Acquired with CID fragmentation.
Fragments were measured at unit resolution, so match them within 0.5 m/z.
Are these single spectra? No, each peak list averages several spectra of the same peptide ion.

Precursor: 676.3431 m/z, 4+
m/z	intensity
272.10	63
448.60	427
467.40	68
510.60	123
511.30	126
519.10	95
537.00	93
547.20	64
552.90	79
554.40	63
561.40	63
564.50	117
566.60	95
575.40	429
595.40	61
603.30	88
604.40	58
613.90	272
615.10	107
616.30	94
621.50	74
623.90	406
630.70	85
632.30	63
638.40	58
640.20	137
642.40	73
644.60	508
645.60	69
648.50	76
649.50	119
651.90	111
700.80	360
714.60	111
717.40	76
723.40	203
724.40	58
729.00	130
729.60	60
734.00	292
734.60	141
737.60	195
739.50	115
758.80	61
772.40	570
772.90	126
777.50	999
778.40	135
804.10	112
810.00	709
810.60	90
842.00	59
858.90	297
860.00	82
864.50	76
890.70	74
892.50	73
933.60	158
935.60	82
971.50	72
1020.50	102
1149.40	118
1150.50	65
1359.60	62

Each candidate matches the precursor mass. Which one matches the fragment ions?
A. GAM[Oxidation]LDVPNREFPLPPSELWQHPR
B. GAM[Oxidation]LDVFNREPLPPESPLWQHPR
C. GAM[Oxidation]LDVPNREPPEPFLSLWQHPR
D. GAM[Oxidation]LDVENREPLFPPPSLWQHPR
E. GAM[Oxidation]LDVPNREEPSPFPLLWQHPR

(B)

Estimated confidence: near certain, 99%
Ion assignments:
272.10,y2
448.60,y11^3
467.40,y7^2
510.60,b9^2 or y8^2
537.00,y4
575.40,b10^2 or y9^2
603.30,b6
613.90,y15^3
623.90,b11^2
651.90,y16^3
700.80,y17^3
723.40,y5
724.40,y5+i
729.00,y12^2 or b13^2
734.00,y18^3
772.40,y19^3
777.50,y13^2 or b14^2
810.00,y20^3
858.90,y21^3
864.50,b8
933.60,y7
1020.50,y8 or b9
1149.40,b10 or y9
1359.60,b12